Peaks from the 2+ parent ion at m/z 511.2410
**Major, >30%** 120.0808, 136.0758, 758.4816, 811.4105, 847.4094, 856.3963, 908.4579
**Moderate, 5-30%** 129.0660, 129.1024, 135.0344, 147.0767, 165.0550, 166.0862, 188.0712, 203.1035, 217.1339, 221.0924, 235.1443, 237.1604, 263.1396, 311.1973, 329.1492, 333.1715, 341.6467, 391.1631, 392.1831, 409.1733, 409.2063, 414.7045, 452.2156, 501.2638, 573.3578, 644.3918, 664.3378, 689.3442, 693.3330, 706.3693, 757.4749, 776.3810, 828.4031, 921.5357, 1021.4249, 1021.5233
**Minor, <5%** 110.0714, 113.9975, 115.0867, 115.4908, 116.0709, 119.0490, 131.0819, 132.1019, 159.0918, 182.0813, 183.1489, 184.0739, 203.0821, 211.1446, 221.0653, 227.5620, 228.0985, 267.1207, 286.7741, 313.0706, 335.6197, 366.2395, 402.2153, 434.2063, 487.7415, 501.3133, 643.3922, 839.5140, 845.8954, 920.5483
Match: SSASRGFYF
Probability correct: 0.99
Could also be: none in contention
Mods: none; Molecular formula: C47H64N12O14; Calculated mass: 1020.4665 Da; Intensity explained: 29%; Cleavages seen: 5 of 8; Source protein: Phosphatidylinositol 4-kinase alpha (PI4KA, P42356); Protein's organism: Homo sapiens; Observed mass: 1020.467 Da; Residues whose order the peaks leave open: R5-F7
Marked peaks: 166.0862 -> y1; 329.1492 -> y2; 689.3442 -> y5; 776.3810 -> y6; 847.4094 -> y7; 693.3330 -> b7; 856.3963 -> b8; 228.0985 -> b3-H2O; 147.0767 -> a2; 828.4031 -> a8; 120.0808 -> imm(F); 136.0758 -> imm(Y)

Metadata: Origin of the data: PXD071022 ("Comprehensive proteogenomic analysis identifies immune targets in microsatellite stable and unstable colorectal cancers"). Species sampled: Homo sapiens. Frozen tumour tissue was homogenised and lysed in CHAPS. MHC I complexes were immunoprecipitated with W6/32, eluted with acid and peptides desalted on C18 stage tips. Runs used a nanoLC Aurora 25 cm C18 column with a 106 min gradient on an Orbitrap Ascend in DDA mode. The sample: material: primary tumor tissue (colon); clinical group: colorectal adenocarcinoma; extract: HLA class I peptides (W6/32 immunoprecipitation). Which protease was used? None; the peptides were measured undigested. Note that the instrument was Orbitrap Ascend.